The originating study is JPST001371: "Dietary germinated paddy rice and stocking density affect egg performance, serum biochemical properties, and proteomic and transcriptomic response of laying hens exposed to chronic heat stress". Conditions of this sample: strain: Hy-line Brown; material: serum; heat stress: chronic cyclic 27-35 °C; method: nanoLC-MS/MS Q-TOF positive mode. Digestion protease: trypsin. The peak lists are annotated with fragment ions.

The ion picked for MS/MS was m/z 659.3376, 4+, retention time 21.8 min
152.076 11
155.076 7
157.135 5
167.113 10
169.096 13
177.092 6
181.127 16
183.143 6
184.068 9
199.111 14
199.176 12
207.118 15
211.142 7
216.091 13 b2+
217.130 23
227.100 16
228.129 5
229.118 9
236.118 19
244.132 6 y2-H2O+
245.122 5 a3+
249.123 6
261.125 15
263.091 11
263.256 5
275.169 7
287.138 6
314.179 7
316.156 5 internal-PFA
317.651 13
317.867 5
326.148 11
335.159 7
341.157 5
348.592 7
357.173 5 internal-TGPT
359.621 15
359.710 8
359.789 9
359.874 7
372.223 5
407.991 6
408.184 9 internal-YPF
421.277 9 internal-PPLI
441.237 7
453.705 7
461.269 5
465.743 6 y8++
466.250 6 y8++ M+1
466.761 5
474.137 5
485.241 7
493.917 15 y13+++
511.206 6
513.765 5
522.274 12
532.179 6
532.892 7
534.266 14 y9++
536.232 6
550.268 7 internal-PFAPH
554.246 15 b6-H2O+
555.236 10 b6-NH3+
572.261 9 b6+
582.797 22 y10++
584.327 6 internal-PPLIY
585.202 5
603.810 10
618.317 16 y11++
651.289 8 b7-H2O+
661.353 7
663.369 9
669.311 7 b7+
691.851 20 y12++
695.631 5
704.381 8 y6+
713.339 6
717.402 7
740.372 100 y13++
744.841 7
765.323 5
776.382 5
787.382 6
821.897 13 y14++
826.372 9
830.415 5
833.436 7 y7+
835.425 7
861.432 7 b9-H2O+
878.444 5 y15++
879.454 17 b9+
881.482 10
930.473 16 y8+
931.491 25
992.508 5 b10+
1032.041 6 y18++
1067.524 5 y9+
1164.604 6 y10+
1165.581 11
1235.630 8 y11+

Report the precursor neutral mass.
The m/z less the proton mass (1.00728), all multiplied by 4, is 2633.321 Da.

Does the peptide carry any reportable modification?
Modifications to report: none.

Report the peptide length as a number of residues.
A total of 24 residues.

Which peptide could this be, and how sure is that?
NTGPTTPPLIYPFAPHPEELSLSR
Certainty: 0.99

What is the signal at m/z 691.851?
m/z 691.851 is assigned as y12++, that is, the last 12 residues (FAPHPEELSLSR), charge 2+.

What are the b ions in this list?
b2, b6, b7, b9 and b10.

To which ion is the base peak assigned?
m/z 740.372, ion y13++, the last 13 residues (PFAPHPEELSLSR), charge 2+.